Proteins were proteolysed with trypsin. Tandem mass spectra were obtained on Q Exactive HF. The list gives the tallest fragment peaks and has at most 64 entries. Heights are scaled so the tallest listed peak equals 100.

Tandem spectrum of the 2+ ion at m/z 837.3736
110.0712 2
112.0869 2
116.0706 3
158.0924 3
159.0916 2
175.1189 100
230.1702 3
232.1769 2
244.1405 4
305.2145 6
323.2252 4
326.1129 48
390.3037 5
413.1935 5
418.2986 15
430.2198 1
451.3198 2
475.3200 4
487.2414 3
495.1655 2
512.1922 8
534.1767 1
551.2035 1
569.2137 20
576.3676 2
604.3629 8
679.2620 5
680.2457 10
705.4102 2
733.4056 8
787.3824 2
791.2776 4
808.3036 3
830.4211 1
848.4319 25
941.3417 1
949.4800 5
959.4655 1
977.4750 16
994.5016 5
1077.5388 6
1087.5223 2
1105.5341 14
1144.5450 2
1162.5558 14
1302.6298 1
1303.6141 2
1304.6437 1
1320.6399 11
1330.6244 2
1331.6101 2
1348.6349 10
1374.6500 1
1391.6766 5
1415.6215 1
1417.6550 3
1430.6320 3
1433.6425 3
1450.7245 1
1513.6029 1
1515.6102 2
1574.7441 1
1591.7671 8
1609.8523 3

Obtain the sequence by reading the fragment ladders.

The precursor sits at m/z 837.3736 with charge 2+, so the neutral mass is 1672.733 Da.

y ladder, starting at 19.018 for water plus a proton, read from the C-terminus:
y1 175.1189: +156.1011 = R
y2 326.1129: +150.9940 = C(+47.98)
y3 512.1922: +186.0793 = W
y4 569.2137: +57.0215 = G
y? 941.3417: +372.1280 = a gap of unknown composition
Intact peptide (MH+) less the final y ion: 732.40 = a gap of unknown composition

b series (read from the N-terminus; start 1.007, a proton):
b1 418.2986: +417.2913 = L/I with the terminal +304.21
b2 475.3200: +57.0214 = G
b3 604.3629: +129.0429 = E
b4 733.4056: +129.0427 = E
b5 848.4319: +115.0263 = D
b6 977.4750: +129.0431 = E
b7 1105.5341: +128.0591 = Q
b8 1162.5558: +57.0217 = G
b9 1348.6349: +186.0791 = W
From: last b ion; to: whole peptide (MH+ - H2O); difference: 307.09 = a gap that may be C(+57.02) + F (this step gives no order)

The peptide assignment is [TMTpro]-LGEEDEQGWC[Trioxidation]R, for which the calculated mass is 1672.732 Da. Caveat: nothing in these steps tells L from I.

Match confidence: fairly confident, 90%
Labelled peaks:
  175.1189 y1
  326.1129 y2
  848.4319 b5
  569.2137 y4
  977.4750 b6
  418.2986 b1
  1105.5341 b7
  1162.5558 b8
  1320.6399 a9
  1348.6349 b9
  680.2457 y5-NH3
  604.3629 b3
  512.1922 y3
  733.4056 b4
  1077.5388 a7
  305.2145 cleaved tag
  390.3037 a1
  949.4800 a6
  475.3200 b2
  808.3036 y6-H2O
  158.0924 y1-NH3
  576.3676 a3
  112.0869 imm. R-NH3
  705.4102 a4
  495.1655 y3-NH3
  1087.5223 b7-H2O
  159.0916 imm. W
  1331.6101 b9-NH3
  1144.5450 b8-H2O
  1330.6244 b9-H2O
  830.4211 b5-H2O
  959.4655 b6-H2O
  941.3417 y7
  551.2035 y4-H2O